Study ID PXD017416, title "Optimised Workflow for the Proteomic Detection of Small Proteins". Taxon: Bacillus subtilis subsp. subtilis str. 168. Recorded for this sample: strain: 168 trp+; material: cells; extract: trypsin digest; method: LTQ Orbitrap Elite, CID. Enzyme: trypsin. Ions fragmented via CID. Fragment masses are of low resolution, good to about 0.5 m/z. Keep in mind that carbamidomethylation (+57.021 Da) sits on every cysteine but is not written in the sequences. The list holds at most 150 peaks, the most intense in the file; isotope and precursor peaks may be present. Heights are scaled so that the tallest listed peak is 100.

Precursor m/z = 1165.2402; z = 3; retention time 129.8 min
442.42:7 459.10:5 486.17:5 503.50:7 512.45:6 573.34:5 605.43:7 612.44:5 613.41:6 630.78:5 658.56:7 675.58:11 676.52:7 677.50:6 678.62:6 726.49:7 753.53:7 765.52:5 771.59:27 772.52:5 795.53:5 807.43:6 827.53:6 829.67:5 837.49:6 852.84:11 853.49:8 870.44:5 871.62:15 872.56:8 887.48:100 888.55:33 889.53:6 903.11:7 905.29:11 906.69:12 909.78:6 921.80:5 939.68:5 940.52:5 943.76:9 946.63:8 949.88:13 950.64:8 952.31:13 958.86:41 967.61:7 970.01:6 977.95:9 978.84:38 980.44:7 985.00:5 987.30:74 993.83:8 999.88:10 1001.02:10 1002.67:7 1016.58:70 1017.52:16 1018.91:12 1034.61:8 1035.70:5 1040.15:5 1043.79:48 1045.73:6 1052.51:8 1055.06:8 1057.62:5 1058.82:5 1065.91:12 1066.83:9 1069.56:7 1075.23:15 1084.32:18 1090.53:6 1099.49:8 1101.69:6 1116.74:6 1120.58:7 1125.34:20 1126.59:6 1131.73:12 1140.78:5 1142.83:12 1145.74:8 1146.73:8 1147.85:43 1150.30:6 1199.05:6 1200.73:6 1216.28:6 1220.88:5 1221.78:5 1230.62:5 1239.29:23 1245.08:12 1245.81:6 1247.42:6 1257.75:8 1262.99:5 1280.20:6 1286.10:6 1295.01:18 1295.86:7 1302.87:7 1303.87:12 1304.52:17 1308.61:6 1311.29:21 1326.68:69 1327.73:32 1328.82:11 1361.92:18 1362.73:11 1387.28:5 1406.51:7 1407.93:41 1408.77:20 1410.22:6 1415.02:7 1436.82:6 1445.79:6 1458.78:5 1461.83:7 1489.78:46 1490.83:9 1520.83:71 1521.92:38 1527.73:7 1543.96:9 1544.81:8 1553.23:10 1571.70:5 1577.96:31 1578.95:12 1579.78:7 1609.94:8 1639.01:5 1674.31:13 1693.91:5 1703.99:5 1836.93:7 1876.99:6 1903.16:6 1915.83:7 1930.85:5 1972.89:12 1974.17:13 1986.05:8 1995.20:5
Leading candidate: KIDTLSITGSDLYLGPN(+0.98)NTYYFEPDATNLEK
Conf.: 50%
Other candidates: KIDTLSITGSDLYLGPNN(+0.98)TYYFEPDATNLEK (prob. 30%); KIDTLSITGSDLYLGPNNTYYFEPDATNLEK at M+1 (prob. 10%)
Protein's organism: Bacillus subtilis; Observed mass: 3492.699 Da
Assignments (top candidate): 887.48 (y8), 987.30 (y17(2+)), 1520.83 (b14), 1016.58 (y9), 1326.68 (y11), 1043.79 (y18(2+)), 1489.78 (y12), 1407.93 (b13), 958.86 (y16(2+)), 1521.92 (b14 isotope), 888.55 (y8 isotope), 1327.73 (y11 isotope), 1577.96 (b15), 771.59 (b7), 1408.77 (b13 isotope), 1304.52 (b23(2+)), 1017.52 (y9 isotope), 1674.31 (b30(2+) or y30-H2O(2+)), 1578.95 (b15 isotope), 1131.73 (b11), 675.58 (y6), 1553.23 (b28(2+)), 943.76 (b18-H2O(2+)), 1490.83 (y12 isotope), 1609.94 (b29(2+)), 753.53 (b7-H2O), 503.50 (y4), 1445.79 (b26(2+))